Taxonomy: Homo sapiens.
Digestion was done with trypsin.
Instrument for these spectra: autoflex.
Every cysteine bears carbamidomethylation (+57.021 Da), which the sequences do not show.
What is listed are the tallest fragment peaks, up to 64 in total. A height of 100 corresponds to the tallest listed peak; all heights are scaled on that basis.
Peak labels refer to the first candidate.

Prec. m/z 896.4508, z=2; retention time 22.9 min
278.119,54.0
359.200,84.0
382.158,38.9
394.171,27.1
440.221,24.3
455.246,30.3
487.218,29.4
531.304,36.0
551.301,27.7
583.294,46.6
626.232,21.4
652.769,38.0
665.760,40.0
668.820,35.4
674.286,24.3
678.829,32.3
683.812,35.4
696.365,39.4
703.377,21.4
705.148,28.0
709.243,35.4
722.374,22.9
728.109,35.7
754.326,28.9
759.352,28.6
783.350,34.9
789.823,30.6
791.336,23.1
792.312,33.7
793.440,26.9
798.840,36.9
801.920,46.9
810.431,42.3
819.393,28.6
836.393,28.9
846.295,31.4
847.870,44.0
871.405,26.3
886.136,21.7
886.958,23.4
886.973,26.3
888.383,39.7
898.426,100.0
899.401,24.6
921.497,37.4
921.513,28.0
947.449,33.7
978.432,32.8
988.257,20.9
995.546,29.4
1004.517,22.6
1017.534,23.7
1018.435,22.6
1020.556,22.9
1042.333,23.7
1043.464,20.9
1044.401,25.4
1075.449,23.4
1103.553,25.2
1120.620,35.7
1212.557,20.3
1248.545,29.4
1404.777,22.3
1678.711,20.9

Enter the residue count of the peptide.
Peptide length = 17 residues.

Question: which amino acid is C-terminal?
Arginine, R.

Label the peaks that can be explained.
359.200: y3 +PSR, 583.294: y5 +SH, 696.365: y6 +L, 793.440: y7 +P, 921.497: y8 +Q, 1020.556: y9 +V, 1404.777: y13, 810.431: y15++ +SQ, 871.405: b9, 801.920: y15-NH3++, 754.326: b8-H2O

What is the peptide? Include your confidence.
GDSQPSTVVQPLSHPSR
Match confidence: 0.99
Lower-ranked matches: none close

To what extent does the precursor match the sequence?
The m/z should be 896.4528 in theory, so the error is -2.3 ppm.